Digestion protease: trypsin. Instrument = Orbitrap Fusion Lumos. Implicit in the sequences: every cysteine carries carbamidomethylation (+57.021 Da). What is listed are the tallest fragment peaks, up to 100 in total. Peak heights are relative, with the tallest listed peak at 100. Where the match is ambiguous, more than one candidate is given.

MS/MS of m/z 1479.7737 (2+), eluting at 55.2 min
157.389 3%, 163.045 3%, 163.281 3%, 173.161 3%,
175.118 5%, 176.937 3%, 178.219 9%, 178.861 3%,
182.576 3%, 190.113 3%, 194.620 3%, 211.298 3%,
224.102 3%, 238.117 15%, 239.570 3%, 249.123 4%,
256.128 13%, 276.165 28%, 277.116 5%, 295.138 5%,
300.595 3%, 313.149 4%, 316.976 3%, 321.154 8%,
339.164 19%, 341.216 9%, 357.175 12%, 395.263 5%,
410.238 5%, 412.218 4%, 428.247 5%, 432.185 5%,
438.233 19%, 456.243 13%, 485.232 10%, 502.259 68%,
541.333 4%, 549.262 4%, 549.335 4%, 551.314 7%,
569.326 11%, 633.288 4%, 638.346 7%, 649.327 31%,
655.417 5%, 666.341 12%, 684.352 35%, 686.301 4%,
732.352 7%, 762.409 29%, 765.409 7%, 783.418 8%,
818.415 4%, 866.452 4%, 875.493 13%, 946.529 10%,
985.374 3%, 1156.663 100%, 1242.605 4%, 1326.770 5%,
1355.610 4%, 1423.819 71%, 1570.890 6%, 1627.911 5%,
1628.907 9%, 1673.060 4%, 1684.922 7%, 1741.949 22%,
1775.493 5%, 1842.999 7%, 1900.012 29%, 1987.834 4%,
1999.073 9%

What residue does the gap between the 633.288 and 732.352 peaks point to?
The residue mass of valine (V) is 99.068, which matches the gap of 99.064.

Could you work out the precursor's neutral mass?
2957.533 Da, from (m/z − 1.00728) × 2.

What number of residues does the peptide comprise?
Peptide length = 29 residues.

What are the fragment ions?
175.118 -> y1+; 276.165 -> y2+; 502.259 -> y4+; 649.327 -> y5+; 762.409 -> y6+; 875.493 -> y7+; 946.529 -> y8+; 1156.663 -> y10+; 1326.770 -> y12+; 1423.819 -> y13+; 1570.890 -> y14+; 1627.911 -> y15+; 1684.922 -> y16+; 1741.949 -> y17+; 1842.999 -> y18+; 1900.012 -> y19+; 1999.073 -> y20+; 277.116 -> b2+; 633.288 -> b6+; 732.352 -> b7+; 485.232 -> y4-NH3+; 249.123 -> a2+; 238.117 -> internal PGT-H2O; 256.128 -> internal PGT; 357.175 -> internal PGTT; 395.263 -> internal IPLA; 456.243 -> internal PGTTV; 549.335 -> internal PGIPLA; 569.326 -> internal PGTTVL; 655.417 -> internal PLAILF; 1628.907 -> y15+ M+1

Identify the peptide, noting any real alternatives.
FEPGTTVLDVGTGGGFPGIPLAILFPETR
Est. probability: 0.99

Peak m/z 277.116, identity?
At m/z 277.116: b2+, corresponding to the first 2 residues (FE), charge 1+.